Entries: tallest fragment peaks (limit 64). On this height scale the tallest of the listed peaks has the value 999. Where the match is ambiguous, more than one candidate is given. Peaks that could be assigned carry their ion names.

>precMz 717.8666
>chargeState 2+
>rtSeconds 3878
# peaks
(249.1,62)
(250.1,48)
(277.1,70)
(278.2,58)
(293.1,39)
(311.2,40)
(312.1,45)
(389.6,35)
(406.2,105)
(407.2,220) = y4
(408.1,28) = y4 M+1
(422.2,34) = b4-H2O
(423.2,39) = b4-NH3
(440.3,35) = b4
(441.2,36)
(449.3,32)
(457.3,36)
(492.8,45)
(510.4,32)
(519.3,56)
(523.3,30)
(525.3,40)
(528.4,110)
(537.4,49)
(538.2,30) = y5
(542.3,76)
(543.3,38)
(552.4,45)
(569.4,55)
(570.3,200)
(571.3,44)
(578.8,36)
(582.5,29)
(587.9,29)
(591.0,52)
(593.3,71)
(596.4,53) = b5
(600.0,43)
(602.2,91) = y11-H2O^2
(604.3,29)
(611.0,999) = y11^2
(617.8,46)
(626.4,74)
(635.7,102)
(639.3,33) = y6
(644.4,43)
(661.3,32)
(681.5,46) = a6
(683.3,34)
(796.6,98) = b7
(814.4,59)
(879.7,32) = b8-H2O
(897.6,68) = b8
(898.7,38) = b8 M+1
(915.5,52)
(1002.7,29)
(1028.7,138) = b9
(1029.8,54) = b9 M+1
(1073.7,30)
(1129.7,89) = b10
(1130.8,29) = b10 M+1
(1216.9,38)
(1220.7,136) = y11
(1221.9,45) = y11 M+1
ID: ITPQRLSTMTSAE
Reliability: very strong, 99%
Modifications: none
Theoretical neutral mass: 1433.7184 Da
Mass error: +0.2 ppm
Cleavages seen: 7 of 12
Species: Schizosaccharomyces pombe
Neutral mass: 1433.719 Da

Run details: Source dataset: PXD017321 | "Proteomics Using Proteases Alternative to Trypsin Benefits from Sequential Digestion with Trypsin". Sampled organism(s): Schizosaccharomyces pombe OY26. Instrument used: LTQ Orbitrap Elite. Fragmentation used: CID. The fragment scans are low resolution (about ±0.5 m/z).